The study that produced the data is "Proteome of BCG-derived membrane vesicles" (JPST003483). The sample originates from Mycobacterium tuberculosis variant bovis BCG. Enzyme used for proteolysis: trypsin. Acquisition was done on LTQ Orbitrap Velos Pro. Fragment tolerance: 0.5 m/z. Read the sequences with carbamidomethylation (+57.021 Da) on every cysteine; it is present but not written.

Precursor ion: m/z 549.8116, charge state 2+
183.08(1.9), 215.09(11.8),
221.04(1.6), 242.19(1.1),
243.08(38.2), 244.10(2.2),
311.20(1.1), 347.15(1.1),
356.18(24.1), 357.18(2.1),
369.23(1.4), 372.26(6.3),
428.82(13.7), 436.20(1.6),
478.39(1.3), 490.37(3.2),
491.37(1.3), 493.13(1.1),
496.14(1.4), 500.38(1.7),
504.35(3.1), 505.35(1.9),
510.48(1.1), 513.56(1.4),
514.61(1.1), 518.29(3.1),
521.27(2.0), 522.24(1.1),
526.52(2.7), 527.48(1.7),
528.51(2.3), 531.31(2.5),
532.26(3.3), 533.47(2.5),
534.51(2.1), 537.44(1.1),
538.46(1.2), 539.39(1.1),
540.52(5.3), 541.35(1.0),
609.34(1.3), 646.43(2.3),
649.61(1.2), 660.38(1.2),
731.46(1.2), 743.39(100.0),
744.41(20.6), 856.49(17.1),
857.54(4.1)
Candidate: VE(+14.02)IPGVDTVR, 90%
Mods: methylation on E2; Molecular formula: C48H83N13O16; Explained intensity: 79%; Cleavages seen: 4 of 9; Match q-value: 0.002; Protein: Bacterioferritin BfrB (bfrB, P9WNE5); Position in protein: 73-82; Organism: Mycobacterium tuberculosis
Assigned peaks: 215.09 (a2+), 243.08 (b2+), 356.18 (b3+), 372.26 (y7++), 428.82 (y8++), 490.37 (y4+), 491.37 (y4+ isotope), 646.43 (y6+), 743.39 (y7+), 744.41 (y7+ isotope), 856.49 (y8+), 857.54 (y8+ isotope)